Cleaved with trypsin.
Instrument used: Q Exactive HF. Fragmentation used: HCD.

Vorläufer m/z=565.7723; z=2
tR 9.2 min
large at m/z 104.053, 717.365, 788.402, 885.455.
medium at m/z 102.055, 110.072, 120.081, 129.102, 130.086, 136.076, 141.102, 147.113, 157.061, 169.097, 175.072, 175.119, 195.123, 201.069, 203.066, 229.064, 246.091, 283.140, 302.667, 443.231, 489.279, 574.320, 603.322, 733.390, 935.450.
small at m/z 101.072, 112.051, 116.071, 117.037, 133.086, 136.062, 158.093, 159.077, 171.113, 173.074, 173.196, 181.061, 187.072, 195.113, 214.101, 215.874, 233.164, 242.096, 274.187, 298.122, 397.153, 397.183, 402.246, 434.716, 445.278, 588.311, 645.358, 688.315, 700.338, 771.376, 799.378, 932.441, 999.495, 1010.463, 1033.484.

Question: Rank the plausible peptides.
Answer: MNPANNSQVR
Confidence: near certain, 99%

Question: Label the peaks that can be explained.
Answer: [(101.072, "immonium Q"), (104.053, "immonium M"), (141.102, "int(PA-CO)"), (158.093, "y(1)-NH3"), (169.097, "int(PA)"), (175.119, "y(1)"), (229.064, "b(2)-NH3"), (246.091, "b(2)"), (274.187, "y(2)"), (283.140, "int(NPA)"), (397.153, "b(4)-NH3"), (397.183, "int(NPAN)"), (402.246, "y(3)"), (434.716, "y(8)-NH3++"), (443.231, "y(8)++"), (489.279, "y(4)"), (603.322, "y(5)"), (700.338, "y(6)-NH3"), (717.365, "y(6)"), (771.376, "y(7)-NH3"), (788.402, "y(7)"), (885.455, "y(8)"), (999.495, "y(9)")]

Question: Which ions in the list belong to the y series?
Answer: y1, y2, y3, y4, y5, y6, y7, y8 and y9.

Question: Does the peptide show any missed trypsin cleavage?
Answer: None present.

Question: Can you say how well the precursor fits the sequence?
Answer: Error +0.2 ppm vs. calculated m/z 565.7722.

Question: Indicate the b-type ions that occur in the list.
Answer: b2.